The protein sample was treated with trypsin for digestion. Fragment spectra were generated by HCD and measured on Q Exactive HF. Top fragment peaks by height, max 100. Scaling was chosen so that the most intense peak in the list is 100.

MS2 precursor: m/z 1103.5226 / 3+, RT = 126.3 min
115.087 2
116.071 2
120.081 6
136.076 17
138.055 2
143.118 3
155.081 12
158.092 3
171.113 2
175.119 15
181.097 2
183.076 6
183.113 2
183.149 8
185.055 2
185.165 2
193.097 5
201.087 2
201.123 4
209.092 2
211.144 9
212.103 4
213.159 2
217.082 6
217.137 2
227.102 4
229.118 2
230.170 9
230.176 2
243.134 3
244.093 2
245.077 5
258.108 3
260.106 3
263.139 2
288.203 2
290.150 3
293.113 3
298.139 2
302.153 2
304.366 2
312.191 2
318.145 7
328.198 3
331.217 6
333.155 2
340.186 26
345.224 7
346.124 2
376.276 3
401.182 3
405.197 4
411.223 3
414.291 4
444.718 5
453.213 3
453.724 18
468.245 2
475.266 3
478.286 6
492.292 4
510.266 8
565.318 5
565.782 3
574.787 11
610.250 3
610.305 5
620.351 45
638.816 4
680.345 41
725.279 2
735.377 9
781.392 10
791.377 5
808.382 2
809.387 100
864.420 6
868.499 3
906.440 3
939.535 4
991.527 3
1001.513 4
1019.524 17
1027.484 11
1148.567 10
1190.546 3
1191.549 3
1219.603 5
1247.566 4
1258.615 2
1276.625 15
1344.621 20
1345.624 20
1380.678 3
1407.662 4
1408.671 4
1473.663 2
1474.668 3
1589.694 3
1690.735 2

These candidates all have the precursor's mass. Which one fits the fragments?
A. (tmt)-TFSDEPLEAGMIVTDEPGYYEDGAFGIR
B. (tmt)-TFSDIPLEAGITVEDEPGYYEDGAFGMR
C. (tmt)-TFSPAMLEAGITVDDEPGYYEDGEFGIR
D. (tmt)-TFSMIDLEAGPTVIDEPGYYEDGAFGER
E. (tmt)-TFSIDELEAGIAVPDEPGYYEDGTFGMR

Which one? A, (tmt)-TFSDEPLEAGMIVTDEPGYYEDGAFGIR.

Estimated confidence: very high, 99%
Marked peaks:
* 175.119 = y1
* 288.203 = y2
* 345.224 = y3
* 492.292 = y4
* 620.351 = y6
* 735.377 = y7
* 864.420 = y8
* 1027.484 = y9
* 1190.546 = y10
* 1247.566 = y11
* 1344.621 = y12
* 1473.663 = y13
* 331.217 = b1
* 478.286 = b2
* 565.318 = b3
* 680.345 = b4
* 809.387 = b5
* 906.440 = b6
* 1019.524 = b7
* 1148.567 = b8
* 1219.603 = b9
* 1276.625 = b10
* 1407.662 = b11
* 158.092 = y1-17
* 328.198 = y3-17
* 475.266 = y4-17
* 791.377 = b5-18
* 1001.513 = b7-18
* 1258.615 = b10-18
* 781.392 = a5
* 991.527 = a7
* 143.118 = int(GI-28)
* 155.081 = int(PG)
* 171.113 = int(GI)
* 183.076 = int(EA-18)
* 183.113 = int(VT-18)
* 183.149 = int(PL-28)
* 185.165 = int(IV-28)
* 201.087 = int(EA)
* 201.123 = int(VT)
* 209.092 = int(EP-18)
* 211.144 = int(PL)
* 213.159 = int(IV)
* 217.082 = int(TD)
* 227.102 = int(EP)
* 243.134 = int(LE)
* 244.093 = int(DGA)
* 245.077 = int(DE)
* 258.108 = int(EAG)
* 260.106 = int(AGM)
* 293.113 = int(YE)
* 302.153 = int(GMI)
* 318.145 = int(PGY)
* 333.155 = int(GAFG)
* 340.186 = int(EPL)
* 346.124 = int(TDE)
* 411.223 = int(PLEA)
* 468.245 = int(PLEAG)
* 610.250 = int(PGYYE)
* 725.279 = int(PGYYED)
* 120.081 = Imm-F
* 136.076 = Imm-Y
* 230.170 = whole tag
* 1191.549 = y10+i
* 1345.624 = y12+i
* 1408.671 = b11+i
* 1474.668 = y13+i